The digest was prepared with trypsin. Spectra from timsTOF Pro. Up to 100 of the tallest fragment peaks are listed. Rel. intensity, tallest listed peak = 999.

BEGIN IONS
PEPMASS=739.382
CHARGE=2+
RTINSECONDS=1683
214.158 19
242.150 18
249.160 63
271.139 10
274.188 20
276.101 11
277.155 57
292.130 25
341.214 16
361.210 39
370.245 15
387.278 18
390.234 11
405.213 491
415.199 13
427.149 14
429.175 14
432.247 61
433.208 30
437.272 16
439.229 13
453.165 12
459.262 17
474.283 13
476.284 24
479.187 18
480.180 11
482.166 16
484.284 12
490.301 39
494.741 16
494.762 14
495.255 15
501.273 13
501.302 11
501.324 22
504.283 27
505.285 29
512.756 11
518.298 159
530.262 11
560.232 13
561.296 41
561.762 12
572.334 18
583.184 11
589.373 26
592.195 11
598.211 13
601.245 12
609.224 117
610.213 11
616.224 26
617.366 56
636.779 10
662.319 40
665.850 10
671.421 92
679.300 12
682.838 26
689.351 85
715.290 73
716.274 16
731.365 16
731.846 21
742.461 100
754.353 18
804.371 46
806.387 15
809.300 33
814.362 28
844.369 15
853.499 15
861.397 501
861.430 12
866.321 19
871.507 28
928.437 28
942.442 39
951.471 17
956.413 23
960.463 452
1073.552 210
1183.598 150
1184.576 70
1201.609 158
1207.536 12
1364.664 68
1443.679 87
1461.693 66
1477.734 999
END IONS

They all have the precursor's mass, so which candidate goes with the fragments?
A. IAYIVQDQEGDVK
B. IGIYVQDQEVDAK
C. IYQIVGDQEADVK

C, that is, IYQIVGDQEADVK.

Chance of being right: 99%
Matched peaks: 242.15 is internal QI; 249.16 is a2; 277.16 is b2; 292.13 is internal YQ; 361.21 is y3; 405.21 is b3; 432.25 is y4; 490.30 is a4; 501.27 is b4-NH3; 504.28 is internal YQIV; 518.30 is b4; 561.30 is y5; 589.37 is a5; 617.37 is b5; 682.84 is y12++; 689.35 is y6; 804.37 is y7; 844.37 is y8-NH3; 861.40 is y8; 942.44 is y9-H2O; 960.46 is y9; 1073.55 is y10; 1183.60 is y11-H2O; 1184.58 is y11-NH3; 1201.61 is y11; 1364.66 is y12